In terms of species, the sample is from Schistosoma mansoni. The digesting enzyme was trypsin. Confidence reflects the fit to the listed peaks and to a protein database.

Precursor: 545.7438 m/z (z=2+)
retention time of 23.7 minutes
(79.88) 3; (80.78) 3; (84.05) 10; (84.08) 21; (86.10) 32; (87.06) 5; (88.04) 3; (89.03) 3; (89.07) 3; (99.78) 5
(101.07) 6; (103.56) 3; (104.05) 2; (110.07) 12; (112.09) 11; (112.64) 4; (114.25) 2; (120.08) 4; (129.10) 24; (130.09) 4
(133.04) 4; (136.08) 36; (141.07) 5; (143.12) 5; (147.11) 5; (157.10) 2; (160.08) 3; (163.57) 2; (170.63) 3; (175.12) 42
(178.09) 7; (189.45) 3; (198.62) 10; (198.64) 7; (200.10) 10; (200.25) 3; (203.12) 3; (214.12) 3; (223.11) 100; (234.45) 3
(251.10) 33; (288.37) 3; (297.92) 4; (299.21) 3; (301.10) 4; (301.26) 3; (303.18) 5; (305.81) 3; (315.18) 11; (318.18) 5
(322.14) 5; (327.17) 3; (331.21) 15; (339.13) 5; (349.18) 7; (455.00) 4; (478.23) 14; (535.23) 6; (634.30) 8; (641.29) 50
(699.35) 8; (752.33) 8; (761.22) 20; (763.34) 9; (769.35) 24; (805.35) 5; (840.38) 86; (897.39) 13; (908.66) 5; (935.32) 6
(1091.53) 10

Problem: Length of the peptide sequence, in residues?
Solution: Residue count: 9.

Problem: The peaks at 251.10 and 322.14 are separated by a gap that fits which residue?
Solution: Delta = 71.04; match: alanine (A) (residue mass 71.04).

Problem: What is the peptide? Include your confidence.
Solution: SYAQYESSR (prob. 99%)

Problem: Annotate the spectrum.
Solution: 175.12 = y1; 349.18 = y3; 478.23 = y4; 641.29 = y5; 769.35 = y6; 840.38 = y7; 251.10 = b2; 322.14 = b3; 752.33 = y6-NH3; 223.11 = a2; 200.10 = internal-AQ; 84.05 = imm. E-H2O; 101.07 = imm. Q; 112.09 = imm. R-NH3; 136.08 = imm. Y

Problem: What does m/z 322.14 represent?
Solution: It is b3 at m/z 322.14: the first 3 residues (SYA), charge 1+.

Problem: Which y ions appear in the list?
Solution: y1, y3, y4, y5, y6 and y7.

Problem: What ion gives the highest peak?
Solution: The peak at m/z 223.11 comes from a2, that is, the first 2 residues (SY), charge 1+, minus CO.

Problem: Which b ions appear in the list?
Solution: b2 and b3.